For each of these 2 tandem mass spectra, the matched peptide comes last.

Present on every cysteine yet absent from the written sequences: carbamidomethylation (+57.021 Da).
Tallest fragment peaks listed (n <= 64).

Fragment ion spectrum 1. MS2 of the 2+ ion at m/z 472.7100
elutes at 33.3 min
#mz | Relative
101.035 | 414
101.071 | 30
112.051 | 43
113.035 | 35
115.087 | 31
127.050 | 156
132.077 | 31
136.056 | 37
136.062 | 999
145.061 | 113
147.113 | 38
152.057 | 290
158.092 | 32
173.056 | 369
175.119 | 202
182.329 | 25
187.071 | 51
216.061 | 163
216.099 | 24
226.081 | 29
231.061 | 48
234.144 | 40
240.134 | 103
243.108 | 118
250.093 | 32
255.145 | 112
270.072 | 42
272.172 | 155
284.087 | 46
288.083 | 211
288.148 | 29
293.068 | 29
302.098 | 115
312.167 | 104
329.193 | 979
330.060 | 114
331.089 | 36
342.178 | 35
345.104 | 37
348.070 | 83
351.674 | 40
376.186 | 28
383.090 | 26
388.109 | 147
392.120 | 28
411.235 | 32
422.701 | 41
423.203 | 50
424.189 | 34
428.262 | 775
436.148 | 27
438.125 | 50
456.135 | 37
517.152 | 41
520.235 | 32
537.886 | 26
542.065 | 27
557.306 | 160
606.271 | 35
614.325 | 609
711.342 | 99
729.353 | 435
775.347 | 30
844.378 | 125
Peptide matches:
1) [Carbamyl]-GDDGEVGPR, confident
Ion assignments: y3 329.193; y4 428.262; y6 614.325; y7 729.353; b1 101.035; internal-DG 173.056; internal-DDG 288.083; y1 175.119; b2 216.061; y5 557.306; y2 272.172; b4 388.109; y8 844.378; internal-DGE 302.098; internal-DG-CO 145.061; y2-NH3 255.145; y3-NH3 312.167; y7-H2O 711.342; internal-GE 187.071; internal-DD 231.061; internal-DGE-H2O 284.087; b5 517.152; b3 331.089; y4-NH3 411.235; y1-NH3 158.092

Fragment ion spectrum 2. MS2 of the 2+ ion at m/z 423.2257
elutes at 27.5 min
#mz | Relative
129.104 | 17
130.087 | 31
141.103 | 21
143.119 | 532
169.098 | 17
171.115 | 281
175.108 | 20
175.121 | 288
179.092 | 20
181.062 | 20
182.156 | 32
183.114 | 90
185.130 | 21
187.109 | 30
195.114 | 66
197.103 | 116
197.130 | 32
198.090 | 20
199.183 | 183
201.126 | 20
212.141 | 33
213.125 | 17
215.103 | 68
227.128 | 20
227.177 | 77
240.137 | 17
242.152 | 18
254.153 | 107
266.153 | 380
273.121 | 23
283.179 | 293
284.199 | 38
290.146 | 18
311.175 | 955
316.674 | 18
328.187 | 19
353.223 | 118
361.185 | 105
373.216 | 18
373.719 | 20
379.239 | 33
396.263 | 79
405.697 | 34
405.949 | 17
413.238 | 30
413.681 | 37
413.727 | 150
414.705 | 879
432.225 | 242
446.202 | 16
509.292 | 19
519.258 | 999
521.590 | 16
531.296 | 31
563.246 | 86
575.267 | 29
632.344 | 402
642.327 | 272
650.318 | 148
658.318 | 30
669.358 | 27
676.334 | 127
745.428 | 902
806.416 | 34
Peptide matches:
1) [Carbamyl]-GIISAADR, fairly confident
Ion assignments: y5 519.258; y7 745.428; y6 632.344; y1 175.121; y4 432.225; y3 361.185; y2-NH3 273.121; y6++ 316.674; y7++ 373.216; y2 290.146

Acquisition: The specimen is from Homo sapiens. The peptides result from digestion with trypsin. The spectra were recorded with HCD fragmentation.